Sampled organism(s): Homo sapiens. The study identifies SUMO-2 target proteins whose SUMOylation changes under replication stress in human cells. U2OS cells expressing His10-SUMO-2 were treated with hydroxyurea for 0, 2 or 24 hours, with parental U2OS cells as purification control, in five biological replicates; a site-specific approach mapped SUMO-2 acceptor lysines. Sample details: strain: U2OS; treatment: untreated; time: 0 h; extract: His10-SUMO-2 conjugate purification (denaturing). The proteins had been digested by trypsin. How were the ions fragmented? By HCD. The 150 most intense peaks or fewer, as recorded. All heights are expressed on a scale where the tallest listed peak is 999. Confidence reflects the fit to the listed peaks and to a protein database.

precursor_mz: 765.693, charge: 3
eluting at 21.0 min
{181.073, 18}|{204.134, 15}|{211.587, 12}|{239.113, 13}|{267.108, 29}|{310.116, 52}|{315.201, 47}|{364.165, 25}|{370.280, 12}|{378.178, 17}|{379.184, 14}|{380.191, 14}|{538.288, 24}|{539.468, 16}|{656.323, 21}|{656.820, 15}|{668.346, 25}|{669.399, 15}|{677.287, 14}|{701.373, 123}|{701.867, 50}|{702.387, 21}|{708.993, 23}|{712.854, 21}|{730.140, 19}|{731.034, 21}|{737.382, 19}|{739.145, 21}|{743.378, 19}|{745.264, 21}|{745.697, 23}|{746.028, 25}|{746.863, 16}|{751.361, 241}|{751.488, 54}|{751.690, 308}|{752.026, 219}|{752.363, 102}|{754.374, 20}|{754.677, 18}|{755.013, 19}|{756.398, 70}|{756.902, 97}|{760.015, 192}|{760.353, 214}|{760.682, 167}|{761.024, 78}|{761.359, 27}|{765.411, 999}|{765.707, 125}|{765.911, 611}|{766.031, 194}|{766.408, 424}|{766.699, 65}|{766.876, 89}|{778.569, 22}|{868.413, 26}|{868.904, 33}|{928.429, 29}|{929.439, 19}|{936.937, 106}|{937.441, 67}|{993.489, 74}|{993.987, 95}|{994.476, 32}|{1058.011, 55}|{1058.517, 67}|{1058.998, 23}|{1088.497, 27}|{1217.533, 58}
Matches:
  (carb)-HEIHHTGERRYQC(cam)LAC(cam)GK: high
Molecular formula: C94H147N35O29S2
Theoretical neutral mass: 2294.0545 Da
Cleavages seen: 7 of 17
Source protein: Transcriptional regulator Kaiso (ZBTB33, Q86T24)
Neutral mass: 2294.057 Da
Peak identities:
* 181.07 = b1
* 204.13 = y2
* 310.12 = b2
* 364.17 = y3
* 380.19 = int. EIH
* 656.32 = y10²⁺
* 656.82 = y10²⁺ 13C
* 760.02 = p-NH3³⁺
* 760.35 = p-NH3³⁺ 13C
* 760.68 = p-NH3³⁺ 13C2
* 761.02 = p-NH3³⁺ 13C3
* 868.41 = y14²⁺
* 928.43 = y15-NH3²⁺
* 936.94 = y15²⁺
* 937.44 = y15²⁺ 13C
* 993.49 = y16²⁺
* 993.99 = y16²⁺ 13C
* 1058.01 = y17²⁺
* 1058.52 = y17²⁺ 13C